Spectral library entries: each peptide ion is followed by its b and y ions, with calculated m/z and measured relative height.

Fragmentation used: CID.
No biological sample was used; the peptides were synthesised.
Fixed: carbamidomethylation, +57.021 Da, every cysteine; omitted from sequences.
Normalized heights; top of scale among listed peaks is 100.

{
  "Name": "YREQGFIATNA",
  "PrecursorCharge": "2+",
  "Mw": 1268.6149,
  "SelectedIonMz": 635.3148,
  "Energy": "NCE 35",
  "mz_array": [204.098, 305.146, 317.651, 320.172, 376.183, 447.727, 449.214, 483.246, 489.267, 533.769, 553.783, 577.273, 590.791, 693.357, 781.363, 821.415, 894.447, 950.458, 965.484, 1066.532],
  "intensity_array": [11, 19, 2, 6, 26, 2, 4, 7, 24, 22, 4, 22, 34, 4, 42, 4, 100, 4, 63, 43],
  "ion": ["y2", "y3", "b5++", "b2", "y4", "b7++", "b3", "b8++", "y5", "b9++", "y10++", "b4", "b10++", "y7", "b6", "y8", "b7", "y9", "b8", "b9"]
}

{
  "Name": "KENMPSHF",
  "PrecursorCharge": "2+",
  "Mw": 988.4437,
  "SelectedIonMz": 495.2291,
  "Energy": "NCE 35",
  "mz_array": [166.086, 244.119, 258.145, 303.145, 309.639, 366.660, 372.188, 390.177, 412.690, 431.182, 487.230, 503.228, 600.281, 618.270, 687.313, 732.313, 824.372, 861.356],
  "intensity_array": [7, 2, 8, 23, 2, 1, 6, 34, 83, 2, 100, 16, 10, 27, 45, 43, 21, 62],
  "ion": ["y1", "y4++", "b2", "y2", "y5++", "y6++", "b3", "y3", "b7++", "y7++", "y4", "b4", "b5", "y5", "b6", "y6", "b7", "y7"]
}

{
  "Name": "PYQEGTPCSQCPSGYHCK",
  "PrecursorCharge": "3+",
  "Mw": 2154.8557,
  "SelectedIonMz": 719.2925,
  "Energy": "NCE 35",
  "mz_array": [261.123, 307.143, 376.163, 389.182, 424.690, 444.202, 504.705, 518.225, 568.734, 575.246, 607.266, 612.250, 664.287, 676.294, 692.266, 740.792, 751.319, 773.346, 791.316, 819.827, 848.372, 884.348, 925.367, 933.377, 948.377, 1005.382, 1008.403, 1020.409, 1029.909, 1136.461, 1148.468, 1223.493, 1308.498, 1480.577],
  "intensity_array": [10, 8, 2, 16, 12, 6, 8, 16, 2, 5, 4, 8, 7, 31, 9, 100, 6, 11, 13, 51, 64, 48, 12, 4, 59, 5, 20, 3, 26, 2, 4, 5, 4, 2],
  "ion": ["b2", "y2", "y6++", "b3", "y7++", "y3", "y8++", "b4", "y9++", "b5", "y4", "y10++", "y5", "b6", "y11++", "y12++", "y6", "b7", "y13++", "y14++", "y7", "y15++", "b16++", "b8", "y16++", "b17++", "y8", "b9", "y17++", "y9", "b10", "y10", "b11", "y12"]
}

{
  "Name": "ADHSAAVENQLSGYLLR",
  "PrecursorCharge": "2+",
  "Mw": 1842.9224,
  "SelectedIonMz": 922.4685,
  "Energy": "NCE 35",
  "mz_array": [288.203, 324.130, 401.287, 411.162, 482.199, 553.237, 564.350, 621.372, 652.305, 708.404, 781.348, 821.488, 829.436, 835.413, 886.950, 895.390, 949.547, 1023.449, 1063.589, 1136.533, 1192.632, 1223.565, 1280.587, 1291.700, 1362.738, 1433.775, 1443.650, 1520.807, 1556.734, 1669.818],
  "intensity_array": [5, 6, 11, 8, 15, 32, 7, 28, 44, 42, 27, 27, 40, 1, 4, 14, 15, 16, 49, 27, 100, 14, 5, 58, 46, 27, 14, 22, 7, 12],
  "ion": ["y2", "b3", "y3", "b4", "b5", "b6", "y4", "y5", "b7", "y6", "b8", "y7", "y15++", "b16++", "y16++", "b9", "y8", "b10", "y9", "b11", "y10", "b12", "b13", "y11", "y12", "y13", "b14", "y14", "b15", "b16"]
}

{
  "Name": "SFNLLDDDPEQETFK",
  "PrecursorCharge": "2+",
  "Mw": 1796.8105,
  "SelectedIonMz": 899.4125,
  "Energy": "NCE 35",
  "mz_array": [294.181, 349.151, 395.229, 462.235, 524.271, 575.319, 652.330, 668.799, 690.346, 725.341, 781.373, 782.362, 805.373, 878.425, 920.400, 993.452, 1108.479, 1146.495, 1223.506, 1274.554, 1336.590, 1403.596, 1449.674, 1504.644, 1563.717, 1651.712],
  "intensity_array": [3, 8, 8, 16, 9, 18, 6, 3, 8, 2, 2, 17, 8, 54, 12, 28, 34, 3, 100, 7, 45, 7, 7, 4, 1, 3],
  "ion": ["y2", "b3", "y3", "b4", "y4", "b5", "y5", "y11++", "b6", "y12++", "y6", "y13++", "b7", "y7", "b8", "y8", "y9", "b10", "y10", "b11", "y11", "b12", "y12", "b13", "y13", "b14"]
}